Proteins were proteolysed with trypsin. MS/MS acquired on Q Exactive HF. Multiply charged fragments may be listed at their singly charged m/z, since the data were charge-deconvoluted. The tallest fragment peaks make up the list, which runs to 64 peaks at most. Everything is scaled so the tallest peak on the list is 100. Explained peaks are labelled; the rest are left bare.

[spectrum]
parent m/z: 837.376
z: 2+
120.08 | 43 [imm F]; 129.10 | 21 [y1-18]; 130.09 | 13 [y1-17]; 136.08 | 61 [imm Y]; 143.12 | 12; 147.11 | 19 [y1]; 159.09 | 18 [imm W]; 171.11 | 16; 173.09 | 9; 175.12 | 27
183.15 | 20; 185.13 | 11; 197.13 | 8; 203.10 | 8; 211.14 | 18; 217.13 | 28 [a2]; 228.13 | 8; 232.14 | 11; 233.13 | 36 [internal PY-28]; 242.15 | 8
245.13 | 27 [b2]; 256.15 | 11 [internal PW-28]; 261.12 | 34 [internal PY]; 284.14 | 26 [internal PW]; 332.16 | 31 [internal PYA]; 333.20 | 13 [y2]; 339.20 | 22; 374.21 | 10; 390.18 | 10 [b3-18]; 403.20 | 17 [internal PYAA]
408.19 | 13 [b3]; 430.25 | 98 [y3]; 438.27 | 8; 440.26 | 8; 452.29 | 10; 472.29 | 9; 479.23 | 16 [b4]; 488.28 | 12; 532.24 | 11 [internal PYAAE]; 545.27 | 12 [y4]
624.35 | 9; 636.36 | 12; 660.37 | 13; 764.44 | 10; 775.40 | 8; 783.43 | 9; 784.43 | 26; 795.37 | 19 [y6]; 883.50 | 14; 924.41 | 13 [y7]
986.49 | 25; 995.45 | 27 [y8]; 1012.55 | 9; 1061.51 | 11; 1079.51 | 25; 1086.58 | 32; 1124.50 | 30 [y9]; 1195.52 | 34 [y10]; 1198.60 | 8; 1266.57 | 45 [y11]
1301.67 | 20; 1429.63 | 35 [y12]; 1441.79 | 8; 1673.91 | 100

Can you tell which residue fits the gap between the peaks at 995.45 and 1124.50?
The interval measures 129.05 and matches glutamate (E), residue mass 129.04.

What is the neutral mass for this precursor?
Evaluating 2 × (m/z − 1.00728) gives 1672.737 Da.

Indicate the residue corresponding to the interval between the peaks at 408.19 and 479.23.
The residue matching the gap of 71.04 is alanine (A), residue mass 71.04.

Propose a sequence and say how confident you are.
FPYAAEAESYDPWK
Confidence: 99%
Close rivals: nothing close

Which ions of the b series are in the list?
b2, b3 and b4.

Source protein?
Uncharacterized protein (SRIMR7_34665, A0ABY3ZAV5), residues 34 to 47.

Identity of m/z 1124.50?
The annotation at m/z 1124.50 is y9, which stands for the last 9 residues (EAESYDPWK), charge 1+.